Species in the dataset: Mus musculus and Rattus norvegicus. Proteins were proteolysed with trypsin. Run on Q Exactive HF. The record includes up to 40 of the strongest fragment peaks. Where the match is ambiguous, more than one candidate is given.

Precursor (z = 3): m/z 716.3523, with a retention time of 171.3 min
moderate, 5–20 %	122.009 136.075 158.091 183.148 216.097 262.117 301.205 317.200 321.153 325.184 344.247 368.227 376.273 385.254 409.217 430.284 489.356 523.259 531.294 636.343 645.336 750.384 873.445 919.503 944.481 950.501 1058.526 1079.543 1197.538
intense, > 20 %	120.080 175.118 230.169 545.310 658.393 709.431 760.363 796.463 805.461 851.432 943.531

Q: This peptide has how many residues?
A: A total of 16 residues.

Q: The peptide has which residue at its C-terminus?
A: Arginine (R)

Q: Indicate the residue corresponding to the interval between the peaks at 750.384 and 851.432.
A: That is a gap of 101.048, so it matches threonine (T) (residue mass 101.048).

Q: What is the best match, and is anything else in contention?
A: [TMT6plex]-SLDLFNC[Methylthio]EVTNLNAYR (prob. 99%)

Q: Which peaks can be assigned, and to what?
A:
- b3, 545.310
- Imm-F, 120.080
- b4, 658.393
- y7, 851.432
- cleaved tag, 230.169
- b5, 805.461
- y1, 175.118
- y8, 950.501
- b6, 919.503
- y4, 523.259
- y6, 750.384
- b1, 317.200
- Imm-Y, 136.075
- y5, 636.343
- int. FN, 262.117
- y1-17, 158.091
- int. TN, 216.097
- b2, 430.284
- y9, 1079.543
- b8, 1197.538
- y2-17, 321.153
- y3, 409.217

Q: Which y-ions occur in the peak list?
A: y1, y3, y4, y5, y6, y7, y8 and y9.